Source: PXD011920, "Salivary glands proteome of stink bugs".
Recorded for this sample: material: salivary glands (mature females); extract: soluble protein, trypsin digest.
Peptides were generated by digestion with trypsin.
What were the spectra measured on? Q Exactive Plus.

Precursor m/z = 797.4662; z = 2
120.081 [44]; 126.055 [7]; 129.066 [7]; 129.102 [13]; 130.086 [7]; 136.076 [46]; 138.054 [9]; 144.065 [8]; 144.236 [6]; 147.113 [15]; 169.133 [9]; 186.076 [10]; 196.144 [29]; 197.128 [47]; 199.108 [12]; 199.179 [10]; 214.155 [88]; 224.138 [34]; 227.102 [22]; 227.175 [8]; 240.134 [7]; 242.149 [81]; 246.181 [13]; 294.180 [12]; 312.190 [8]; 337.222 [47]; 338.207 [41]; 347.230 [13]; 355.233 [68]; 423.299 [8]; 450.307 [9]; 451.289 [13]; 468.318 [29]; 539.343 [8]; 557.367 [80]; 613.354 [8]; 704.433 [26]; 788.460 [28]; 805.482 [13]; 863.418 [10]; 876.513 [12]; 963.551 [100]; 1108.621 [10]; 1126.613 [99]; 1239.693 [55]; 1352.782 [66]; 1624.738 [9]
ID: QILLYSATFPLTVK
Confidence in the match: near certain, 99%
Mods: none; Elemental formula: C77H124N16O20; Monoisotopic mass: 1592.9178 Da; Share of listed intensity explained: 83%; Bond coverage: 11 of 13; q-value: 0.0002; Measured neutral mass: 1592.918 Da
Fragment assignments:
- 963.551: y9
- 1126.613: y10
- 214.155: a2
- 242.149: b2
- 557.367: y5
- 355.233: b3
- 1352.782: y12
- 1239.693: y11
- 337.222: b3-H2O
- 136.076: imm. Y
- 120.081: imm. F
- 338.207: b3-NH3
- 224.138: b2-H2O
- 468.318: b4
- 788.460: prec-H2O++
- 704.433: y6
- 147.113: y1
- 129.102: y1-H2O
- 246.181: y2
- 805.482: y7
- 347.230: y3
- 451.289: b4-NH3
- 876.513: y8
- 294.180: internal PLT-H2O
- 199.179: internal IL-CO
- 450.307: b4-H2O
- 227.175: internal IL
- 312.190: internal PLT
- 130.086: y1-NH3